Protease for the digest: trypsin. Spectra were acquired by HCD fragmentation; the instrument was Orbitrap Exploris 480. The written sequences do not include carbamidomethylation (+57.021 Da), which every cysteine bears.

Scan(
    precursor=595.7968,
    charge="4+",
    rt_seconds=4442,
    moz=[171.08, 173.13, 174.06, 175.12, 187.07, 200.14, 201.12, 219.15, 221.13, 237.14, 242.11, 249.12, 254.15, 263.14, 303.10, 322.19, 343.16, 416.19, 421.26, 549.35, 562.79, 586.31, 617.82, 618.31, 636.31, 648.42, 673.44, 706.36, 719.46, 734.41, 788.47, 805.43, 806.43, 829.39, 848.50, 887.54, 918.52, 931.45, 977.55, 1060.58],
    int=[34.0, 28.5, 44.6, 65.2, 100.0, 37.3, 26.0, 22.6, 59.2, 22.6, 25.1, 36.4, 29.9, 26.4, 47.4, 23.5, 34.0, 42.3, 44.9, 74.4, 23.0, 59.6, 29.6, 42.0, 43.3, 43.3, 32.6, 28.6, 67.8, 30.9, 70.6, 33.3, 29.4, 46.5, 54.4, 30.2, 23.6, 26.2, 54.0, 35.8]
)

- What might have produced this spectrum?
  GETFVHTNELQM(ox)EEAVKVFR
Reliability: secure, 99%
Could also be: none found

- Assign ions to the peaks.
  y1 175.12 | b2 187.07 | y2 322.19 | y3 421.26 | y4 549.35 | y9^2+ 562.79 | y10-18^2+ 617.82 | y10-17^2+ 618.31 | y5 648.42 | y6 719.46 | y7 848.50 | y8 977.55 | y9-64 1060.58

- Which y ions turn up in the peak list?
  y1, y2, y3, y4, y5, y6, y7, y8 and y9.

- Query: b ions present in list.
  b2.

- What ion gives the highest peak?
  m/z: 187.07 | Ion: b2 | Description: the first 2 residues (GE), charge 1+